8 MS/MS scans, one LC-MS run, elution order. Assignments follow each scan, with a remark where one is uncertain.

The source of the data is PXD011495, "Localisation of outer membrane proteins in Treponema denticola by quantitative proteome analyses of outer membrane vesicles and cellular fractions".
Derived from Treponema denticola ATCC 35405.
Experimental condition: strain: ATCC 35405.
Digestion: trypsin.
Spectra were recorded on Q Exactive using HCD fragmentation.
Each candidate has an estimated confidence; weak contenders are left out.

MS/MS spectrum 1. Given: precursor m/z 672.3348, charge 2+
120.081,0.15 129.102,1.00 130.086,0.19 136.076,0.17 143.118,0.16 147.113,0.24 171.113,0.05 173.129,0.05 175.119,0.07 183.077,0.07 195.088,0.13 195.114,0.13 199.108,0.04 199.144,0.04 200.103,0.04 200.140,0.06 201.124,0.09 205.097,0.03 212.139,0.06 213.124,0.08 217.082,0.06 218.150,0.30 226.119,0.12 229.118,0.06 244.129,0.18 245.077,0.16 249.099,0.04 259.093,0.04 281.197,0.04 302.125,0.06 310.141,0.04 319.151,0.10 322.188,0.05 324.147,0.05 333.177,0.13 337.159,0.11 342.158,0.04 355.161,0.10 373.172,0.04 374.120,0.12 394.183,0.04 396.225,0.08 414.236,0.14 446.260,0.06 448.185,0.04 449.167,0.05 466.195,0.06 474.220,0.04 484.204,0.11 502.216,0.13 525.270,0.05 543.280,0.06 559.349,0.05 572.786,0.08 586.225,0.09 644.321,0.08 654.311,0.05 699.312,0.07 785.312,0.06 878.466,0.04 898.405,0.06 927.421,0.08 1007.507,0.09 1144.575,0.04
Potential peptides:
1) AQHGFEN[Deamidated]LLDAK, fairly confident, 95%
Error: +2.5 ppm
From protein: Major outer sheath protein (TDE_0405, F7IWF6)
Position in protein: 46-57
Neutral mass: 1342.655 Da
Ion assignments:
mz,ion
120.081,imm. F
129.102,y1-H2O
130.086,y1-NH3
147.113,y1
183.077,b2-NH3
200.103,b2
200.140,y2-H2O
201.124,y2-NH3
218.150,y2
319.151,b3-H2O
333.177,y3
337.159,b3
342.158,HGF internal
394.183,b4
446.260,y4
449.167,GFEN[Deamidated] internal
559.349,y5
572.786,y10(2+)
898.405,b8
1007.507,y9
1144.575,y10

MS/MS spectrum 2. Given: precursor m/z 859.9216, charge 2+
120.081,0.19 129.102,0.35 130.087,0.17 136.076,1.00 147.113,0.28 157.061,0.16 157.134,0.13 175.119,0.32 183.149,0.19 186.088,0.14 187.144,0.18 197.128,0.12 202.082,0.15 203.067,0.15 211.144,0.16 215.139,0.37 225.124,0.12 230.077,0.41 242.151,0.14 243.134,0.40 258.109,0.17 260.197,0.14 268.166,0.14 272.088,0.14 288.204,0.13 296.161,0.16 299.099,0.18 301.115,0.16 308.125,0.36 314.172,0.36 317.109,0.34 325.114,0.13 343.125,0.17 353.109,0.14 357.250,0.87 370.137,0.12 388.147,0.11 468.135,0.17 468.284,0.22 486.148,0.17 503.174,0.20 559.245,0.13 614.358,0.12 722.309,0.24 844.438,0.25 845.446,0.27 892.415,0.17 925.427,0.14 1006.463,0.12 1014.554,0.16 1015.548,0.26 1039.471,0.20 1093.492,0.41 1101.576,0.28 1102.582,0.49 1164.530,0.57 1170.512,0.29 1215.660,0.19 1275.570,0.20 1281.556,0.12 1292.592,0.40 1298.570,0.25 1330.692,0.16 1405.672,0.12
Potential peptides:
1) ELAIQASNGIYSAED[Dehydrated]R, tentative, 45%
2) ELAIQASNGIYS[Dehydrated]AEDR, doubtful, 25%
3) ELAIQASNGIYSAE[Dehydrated]DR, doubtful, 15%
Positional isomers that this scan does not fully resolve.
From protein: Flagellin (TDE_1475, Q73MN3)
Position in protein: 92-107
Neutral mass: 1717.829 Da
Ion assignments (top candidate):
mz,ion
136.076,imm. Y
175.119,y1
215.139,a2
225.124,b2-H2O
243.134,b2
296.161,b3-H2O
314.172,b3
559.245,y5
722.309,y6
892.415,y8
1006.463,y9
1093.492,y10
1164.530,y11
1275.570,y12-NH3
1292.592,y12
1405.672,y13

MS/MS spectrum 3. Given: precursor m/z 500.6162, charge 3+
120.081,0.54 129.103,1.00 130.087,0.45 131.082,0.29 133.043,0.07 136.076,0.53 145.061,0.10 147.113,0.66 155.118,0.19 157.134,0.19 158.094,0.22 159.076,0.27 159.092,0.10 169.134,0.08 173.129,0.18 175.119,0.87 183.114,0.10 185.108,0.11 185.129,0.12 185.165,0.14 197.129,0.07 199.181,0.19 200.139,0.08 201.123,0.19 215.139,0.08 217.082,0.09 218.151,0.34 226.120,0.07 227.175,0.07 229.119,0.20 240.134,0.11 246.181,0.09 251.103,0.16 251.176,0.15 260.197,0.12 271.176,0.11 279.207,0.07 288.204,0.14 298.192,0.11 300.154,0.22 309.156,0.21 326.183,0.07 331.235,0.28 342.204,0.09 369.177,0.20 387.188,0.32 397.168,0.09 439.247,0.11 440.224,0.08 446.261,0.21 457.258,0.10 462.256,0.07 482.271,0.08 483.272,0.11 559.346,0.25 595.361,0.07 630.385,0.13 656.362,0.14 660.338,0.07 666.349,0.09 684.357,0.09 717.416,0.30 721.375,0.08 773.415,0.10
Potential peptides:
1) [Delta:H(2)C(2)]-IKEETGVSALDIAK, fairly confident, 85%
Error: +1.7 ppm
From protein: Probable glycine dehydrogenase (decarboxylating) subunit 2 (gcvPB, P62031)
Position in protein: 381-394
Neutral mass: 1498.827 Da
Ion assignments:
mz,ion
129.103,y1-H2O
130.087,y1-NH3
147.113,y1
200.139,y2-H2O
201.123,y2-NH3
218.151,y2
251.176,b2-NH3
300.154,ALD internal
331.235,y3
342.204,LDI internal
369.177,KEE-H2O internal
387.188,KEE internal
446.261,y4
559.346,y5
630.385,y6
656.362,a6
666.349,b6-H2O
684.357,b6
717.416,y7

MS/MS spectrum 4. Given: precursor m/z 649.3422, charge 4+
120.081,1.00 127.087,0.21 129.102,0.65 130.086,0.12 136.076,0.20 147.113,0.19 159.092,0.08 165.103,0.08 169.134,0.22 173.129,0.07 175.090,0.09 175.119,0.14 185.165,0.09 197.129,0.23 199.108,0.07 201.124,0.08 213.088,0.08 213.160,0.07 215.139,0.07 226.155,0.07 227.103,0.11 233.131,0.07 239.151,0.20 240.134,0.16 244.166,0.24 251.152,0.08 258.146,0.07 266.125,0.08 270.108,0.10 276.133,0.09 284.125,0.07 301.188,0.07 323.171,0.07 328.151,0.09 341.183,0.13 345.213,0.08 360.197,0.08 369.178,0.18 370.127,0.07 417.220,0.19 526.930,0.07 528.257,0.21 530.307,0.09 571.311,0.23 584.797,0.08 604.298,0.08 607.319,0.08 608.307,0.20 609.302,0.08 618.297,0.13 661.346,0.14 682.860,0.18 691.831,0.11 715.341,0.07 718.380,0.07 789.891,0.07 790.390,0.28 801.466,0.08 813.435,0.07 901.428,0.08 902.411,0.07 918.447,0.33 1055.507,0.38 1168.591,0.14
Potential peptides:
1) M[Oxidation]LVKEEHQSHFITAILEPETPK isolated at M+1, fairly confident, 90%
From protein: Bifunctional 2-aminoethylphosphonate cytidylyltransferase/aminotransferase (pntC, Q73MU2)
Position in protein: 536-557
Neutral mass: 2593.340 Da (M+1 peak)
Ion assignments:
mz,ion
120.081,imm. F
129.102,y1-H2O
130.086,y1-NH3
147.113,y1
197.129,b2-CH4SO
226.155,y2-H2O
233.131,a2
244.166,y2
328.151,PET internal
345.213,y3
360.197,b3
571.311,y5
618.297,b10(2+)
691.831,b11(2+)
789.891,b13-H2O(2+)
790.390,b13-NH3(2+)
813.435,y7

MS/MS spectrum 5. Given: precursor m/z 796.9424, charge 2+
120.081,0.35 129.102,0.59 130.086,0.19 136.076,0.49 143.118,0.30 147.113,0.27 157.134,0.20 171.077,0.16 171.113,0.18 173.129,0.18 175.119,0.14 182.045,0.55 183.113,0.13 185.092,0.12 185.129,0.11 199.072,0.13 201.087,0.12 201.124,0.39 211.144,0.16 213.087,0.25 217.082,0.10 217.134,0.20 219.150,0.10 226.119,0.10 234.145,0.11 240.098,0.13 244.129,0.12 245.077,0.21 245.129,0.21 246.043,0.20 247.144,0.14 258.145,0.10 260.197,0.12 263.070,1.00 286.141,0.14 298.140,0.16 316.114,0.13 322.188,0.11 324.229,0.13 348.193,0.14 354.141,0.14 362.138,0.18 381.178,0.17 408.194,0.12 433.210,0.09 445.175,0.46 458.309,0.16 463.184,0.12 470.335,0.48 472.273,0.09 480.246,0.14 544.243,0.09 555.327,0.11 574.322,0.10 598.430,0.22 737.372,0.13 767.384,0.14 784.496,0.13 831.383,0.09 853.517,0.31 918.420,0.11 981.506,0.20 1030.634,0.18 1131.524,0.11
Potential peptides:
1) DM[Oxidation]VTVFVADKPLLK isolated at M+1, confident, 99%
From protein: Lipoprotein (TDE_2188, Q73KM9)
Position in protein: 300-313
Neutral mass: 1591.870 Da (M+1 peak)
Ion assignments:
mz,ion
120.081,imm. F
129.102,y1-H2O
130.086,y1-NH3
147.113,y1
199.072,b2-CH4SO
260.197,y2
263.070,b2
286.141,VAD internal
298.140,b3-CH4SO
324.229,PLL internal
348.193,TVF internal
362.138,b3
433.210,FVAD internal
445.175,b4-H2O
463.184,b4
470.335,y4
544.243,b5-H2O
598.430,y5
784.496,y7
1030.634,y9

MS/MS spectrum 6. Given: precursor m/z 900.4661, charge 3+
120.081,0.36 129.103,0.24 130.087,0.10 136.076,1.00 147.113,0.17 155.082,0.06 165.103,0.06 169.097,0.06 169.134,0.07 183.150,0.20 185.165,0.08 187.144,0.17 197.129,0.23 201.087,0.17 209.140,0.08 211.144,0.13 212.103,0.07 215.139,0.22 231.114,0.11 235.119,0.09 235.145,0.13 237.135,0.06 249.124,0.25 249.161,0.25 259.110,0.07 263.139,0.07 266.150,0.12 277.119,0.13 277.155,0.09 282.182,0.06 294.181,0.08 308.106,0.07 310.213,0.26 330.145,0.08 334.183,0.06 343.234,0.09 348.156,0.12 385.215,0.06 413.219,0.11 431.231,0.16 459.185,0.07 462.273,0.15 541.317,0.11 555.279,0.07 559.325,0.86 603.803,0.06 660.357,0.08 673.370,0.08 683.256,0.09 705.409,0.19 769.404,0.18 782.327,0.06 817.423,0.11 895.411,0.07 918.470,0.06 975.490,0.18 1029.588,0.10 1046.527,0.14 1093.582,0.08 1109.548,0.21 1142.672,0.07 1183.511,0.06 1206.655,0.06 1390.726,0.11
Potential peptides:
1) EFAEFVDKGC[Carbamidomethyl]PLVIGGPLPHVM[Oxidation]AAK isolated at M+1, fairly confident, 85%
From protein: Serine hydroxymethyltransferase (glyA, Q73JA7)
Position in protein: 309-333
Neutral mass: 2698.376 Da (M+1 peak)
Ion assignments:
mz,ion
120.081,imm. F
129.103,y1-H2O
130.087,y1-NH3
147.113,y1
249.124,a2
259.110,b2-H2O
277.119,b2
330.145,b3-H2O
348.156,b3
459.185,b4-H2O
705.409,y7-CH4SO
769.404,y7
1029.588,y11-CH4SO
1093.582,y11
1142.672,y12-CH4SO
1183.511,b10

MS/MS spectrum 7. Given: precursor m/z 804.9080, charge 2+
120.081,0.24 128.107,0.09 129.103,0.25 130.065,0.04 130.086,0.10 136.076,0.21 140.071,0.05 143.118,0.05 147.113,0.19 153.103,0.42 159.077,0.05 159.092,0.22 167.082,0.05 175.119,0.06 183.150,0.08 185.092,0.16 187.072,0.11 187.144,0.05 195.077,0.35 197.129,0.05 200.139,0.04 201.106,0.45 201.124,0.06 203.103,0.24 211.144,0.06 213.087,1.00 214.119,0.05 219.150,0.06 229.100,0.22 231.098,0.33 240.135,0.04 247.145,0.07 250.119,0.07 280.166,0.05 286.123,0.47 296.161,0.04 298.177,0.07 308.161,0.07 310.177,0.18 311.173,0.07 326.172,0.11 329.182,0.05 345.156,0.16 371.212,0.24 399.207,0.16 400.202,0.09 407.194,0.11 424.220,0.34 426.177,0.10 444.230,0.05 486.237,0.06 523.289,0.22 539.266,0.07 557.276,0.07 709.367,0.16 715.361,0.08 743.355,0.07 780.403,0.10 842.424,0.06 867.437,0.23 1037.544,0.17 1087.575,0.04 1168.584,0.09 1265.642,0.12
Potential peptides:
1) [Acetyl]-STLPMGISAWVNYK, fairly confident, 85%
Error: -0.2 ppm
From protein: Major outer sheath protein (TDE_0405, F7IWF6)
Position in protein: 438-451
Neutral mass: 1607.801 Da
Ion assignments:
mz,ion
129.103,y1-H2O
130.086,y1-NH3
136.076,imm. Y
147.113,y1
159.077,SA internal
159.092,imm. W
183.150,LP-CO internal
201.106,PM-CO internal
201.124,IS internal
203.103,a2
211.144,LP internal
213.087,b2-H2O
214.119,VN internal
229.100,PM internal
231.098,b2
286.123,PMG internal
310.177,y2
326.172,b3-H2O
329.182,GISA internal
345.156,SAW internal
399.207,LPMG internal
407.194,y3-NH3
424.220,y3
486.237,PMGIS internal
523.289,y4
557.276,PMGISA internal
709.367,y5
780.403,y6
867.437,y7
1037.544,y9
1168.584,y10
1265.642,y11

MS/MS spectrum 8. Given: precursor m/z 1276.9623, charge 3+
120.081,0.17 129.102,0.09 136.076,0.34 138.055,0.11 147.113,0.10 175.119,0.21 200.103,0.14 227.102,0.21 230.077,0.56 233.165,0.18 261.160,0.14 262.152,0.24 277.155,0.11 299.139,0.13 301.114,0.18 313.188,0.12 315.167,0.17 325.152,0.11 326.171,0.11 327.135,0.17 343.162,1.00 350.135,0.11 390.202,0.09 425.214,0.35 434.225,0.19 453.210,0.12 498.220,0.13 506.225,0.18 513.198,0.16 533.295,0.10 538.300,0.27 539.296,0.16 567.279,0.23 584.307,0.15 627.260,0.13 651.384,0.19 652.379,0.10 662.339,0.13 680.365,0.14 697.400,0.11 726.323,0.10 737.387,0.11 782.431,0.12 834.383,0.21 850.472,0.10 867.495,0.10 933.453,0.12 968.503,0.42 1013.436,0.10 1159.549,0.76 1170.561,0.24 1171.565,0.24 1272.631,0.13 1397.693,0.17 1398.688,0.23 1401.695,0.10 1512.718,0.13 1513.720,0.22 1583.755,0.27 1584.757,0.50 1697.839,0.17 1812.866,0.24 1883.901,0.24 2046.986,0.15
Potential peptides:
1) EGNIGIIGISDYAQSEM[Oxidation]GDVVFIELPEVGDEVTADK isolated at M+3, fairly confident, 85%
From protein: Glycine cleavage system H protein (gcvH, Q73M83)
Position in protein: 19-54
Neutral mass: 3827.865 Da (M+3 peak)
Ion assignments:
mz,ion
120.081,imm. F
129.102,y1-H2O
136.076,imm. Y
147.113,y1
301.114,b3
315.167,y3-H2O
326.171,PEV internal
350.135,DYA internal
390.202,FIE internal
434.225,y4
453.210,b5-H2O
498.220,PEVGD internal
533.295,y5
567.279,b6-NH3
584.307,b6
627.260,PEVGDE internal
662.339,y6
680.365,b7-NH3
737.387,b8-NH3
834.383,y8
850.472,b9-NH3
867.495,b9
933.453,y9
1159.549,y11
1272.631,y12
1697.839,y32-H2O(2+)